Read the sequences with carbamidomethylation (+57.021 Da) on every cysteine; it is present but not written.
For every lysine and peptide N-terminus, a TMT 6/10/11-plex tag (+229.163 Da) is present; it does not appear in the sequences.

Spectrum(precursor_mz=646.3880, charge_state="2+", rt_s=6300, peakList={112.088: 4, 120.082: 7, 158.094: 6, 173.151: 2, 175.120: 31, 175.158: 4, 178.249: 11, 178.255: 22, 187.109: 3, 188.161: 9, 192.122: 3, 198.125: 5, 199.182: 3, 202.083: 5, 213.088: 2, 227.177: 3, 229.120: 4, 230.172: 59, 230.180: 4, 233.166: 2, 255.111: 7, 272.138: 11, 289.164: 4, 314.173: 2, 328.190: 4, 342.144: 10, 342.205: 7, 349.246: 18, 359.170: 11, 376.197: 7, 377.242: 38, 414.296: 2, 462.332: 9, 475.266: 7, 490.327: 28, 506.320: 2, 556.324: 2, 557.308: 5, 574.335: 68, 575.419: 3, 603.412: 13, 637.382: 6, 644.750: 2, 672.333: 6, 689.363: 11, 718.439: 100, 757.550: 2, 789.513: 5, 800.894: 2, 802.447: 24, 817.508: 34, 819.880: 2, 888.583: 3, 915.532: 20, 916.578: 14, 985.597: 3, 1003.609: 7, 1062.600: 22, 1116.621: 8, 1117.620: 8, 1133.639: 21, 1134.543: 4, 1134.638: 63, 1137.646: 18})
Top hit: FILDVVSNR
Reliability: high
Chemical formula: C56[13C]4H99N14[15N]O16 | Calculated mass: 1290.7499 Da | Error: +9.0 ppm | Bond coverage: 8 of 8 | Protein match: 4Fe-4S ferredoxin-type domain-containing protein (Dhaf_3083, B8G045) | Position in protein: 400-408 | Organism: Desulfitobacterium hafniense | Observed mass: 1290.761 Da | Stretches of unproven order: none
Peaks accounted for: y1 (175.120), y2 (289.164), y3 (376.197), y4 (475.266), y5 (574.335), y6 (689.363), y7 (802.447), y8 (915.532), b1 (377.242), b2 (490.327), b3 (603.412), b4 (718.439), b5 (817.508), b6 (916.578), b7 (1003.609), y1-NH3 (158.094), y2-NH3 (272.138), y3-NH3 (359.170), y5-H2O (556.324), y5-NH3 (557.308), y6-NH3 (672.333), b7-H2O (985.597), a1 (349.246), a2 (462.332), a3 (575.419), a5 (789.513), a6 (888.583), precursor-H2O^2 (637.382), int. VS (187.109), int. IL-CO (199.182), int. SN (202.083), int. IL (227.177), int. LD (229.120), int. DVV (314.173), int. LDV (328.190), int. ILD (342.205), Imm-R-NH3 (112.088), Imm-F (120.082), intact tag (230.172)

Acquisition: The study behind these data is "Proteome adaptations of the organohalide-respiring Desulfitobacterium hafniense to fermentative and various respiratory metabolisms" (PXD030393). Sample species: Desulfitobacterium hafniense DCB-2. Conditions of this sample: strain: DCB-2; material: cells; extract: OFF-Gel peptide fraction; fraction: 03. Protein digestion was performed with trypsin. Fragment spectra were generated by HCD and measured on Orbitrap Fusion Lumos.